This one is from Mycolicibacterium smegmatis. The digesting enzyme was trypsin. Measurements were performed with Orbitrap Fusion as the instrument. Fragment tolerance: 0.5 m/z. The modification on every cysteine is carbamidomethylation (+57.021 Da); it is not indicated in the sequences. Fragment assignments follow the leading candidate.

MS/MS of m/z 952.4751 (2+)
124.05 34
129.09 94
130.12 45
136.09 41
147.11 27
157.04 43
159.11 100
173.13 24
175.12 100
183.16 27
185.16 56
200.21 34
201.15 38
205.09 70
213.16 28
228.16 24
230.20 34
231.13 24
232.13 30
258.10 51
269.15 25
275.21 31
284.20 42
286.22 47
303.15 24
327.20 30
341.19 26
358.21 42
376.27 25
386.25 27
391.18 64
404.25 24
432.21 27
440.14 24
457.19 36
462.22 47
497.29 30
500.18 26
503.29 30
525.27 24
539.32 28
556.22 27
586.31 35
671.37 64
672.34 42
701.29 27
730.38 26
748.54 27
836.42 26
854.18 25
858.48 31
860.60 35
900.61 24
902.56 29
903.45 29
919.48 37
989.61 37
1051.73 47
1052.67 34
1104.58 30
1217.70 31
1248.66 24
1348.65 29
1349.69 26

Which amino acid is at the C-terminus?
That is arginine (R).

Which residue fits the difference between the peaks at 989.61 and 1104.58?
The difference is 114.97, which corresponds to aspartate (D), residue mass 115.03.

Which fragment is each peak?
157.04 -> y1-H2O | 159.11 -> b2 | 175.12 -> y1 | 213.16 -> b3-NH3 | 230.20 -> b3 | 341.19 -> b4-NH3 | 358.21 -> b4 | 391.18 -> y3 | 440.14 -> b5-NH3 | 457.19 -> b5 | 539.32 -> b6-NH3 | 556.22 -> b6 | 860.60 -> y8 | 989.61 -> y9 | 1104.58 -> y10 | 1217.70 -> y11 | 1348.65 -> y12 | 1349.69 -> y12 isotope

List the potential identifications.
1. TGAQVVMLDEPTSAISER 0.99

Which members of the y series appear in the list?
y1, y3, y8, y9, y10, y11 and y12.

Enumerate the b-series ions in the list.
b2, b3, b4, b5 and b6.